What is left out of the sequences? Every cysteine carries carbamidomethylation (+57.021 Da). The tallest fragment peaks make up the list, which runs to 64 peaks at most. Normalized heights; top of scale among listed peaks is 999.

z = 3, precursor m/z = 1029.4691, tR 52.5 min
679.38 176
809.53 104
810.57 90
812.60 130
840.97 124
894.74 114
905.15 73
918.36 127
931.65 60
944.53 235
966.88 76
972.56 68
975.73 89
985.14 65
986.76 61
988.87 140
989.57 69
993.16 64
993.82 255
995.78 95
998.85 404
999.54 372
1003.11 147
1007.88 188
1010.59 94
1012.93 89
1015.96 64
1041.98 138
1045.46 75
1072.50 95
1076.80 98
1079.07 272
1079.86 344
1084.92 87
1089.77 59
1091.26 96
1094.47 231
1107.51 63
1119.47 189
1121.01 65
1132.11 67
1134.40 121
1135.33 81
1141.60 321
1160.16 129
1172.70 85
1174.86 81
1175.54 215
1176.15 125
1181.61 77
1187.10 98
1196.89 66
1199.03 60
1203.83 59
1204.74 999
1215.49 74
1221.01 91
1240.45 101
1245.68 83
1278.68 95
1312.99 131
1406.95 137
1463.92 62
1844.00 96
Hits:
1) GLPGP(ox)P(ox)GAP(ox)GPQGFQGPPGEP(ox)GEP(ox)GGSGPMGP(ox)R - 0.15
2) GLP(ox)GPP(ox)GAP(ox)GPQGFQGP(ox)PGEPGEP(ox)GGSGPMGP(ox)R - 0.05
3) GLPGP(ox)P(ox)GAP(ox)GPQGFQGPP(ox)GEPGEP(ox)GGSGPMGP(ox)R - 0.05
4) none of these - 0.75
Observed mass: 3085.385 Da
Fragment ions for the leading candidate:
m/z 679.38: b8
m/z 812.60: y17(2+)
m/z 840.97: y18(2+)
m/z 905.15: y19(2+)
m/z 944.53: y10
m/z 998.85: b22-18(2+)
m/z 1007.88: b22(2+)
m/z 1119.47: y23(2+) or b24-18(2+)
m/z 1204.74: y25(2+)
m/z 1240.45: y26(2+)
m/z 1278.68: b14
m/z 1463.92: b16
m/z 1844.00: b20

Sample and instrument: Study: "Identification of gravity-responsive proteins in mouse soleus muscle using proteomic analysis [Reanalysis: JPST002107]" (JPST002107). This one is from Mus musculus. The protease here was trypsin. Acquisition instrument: LTQ Orbitrap Elite. MS2 resolution: low (0.5 m/z tolerance).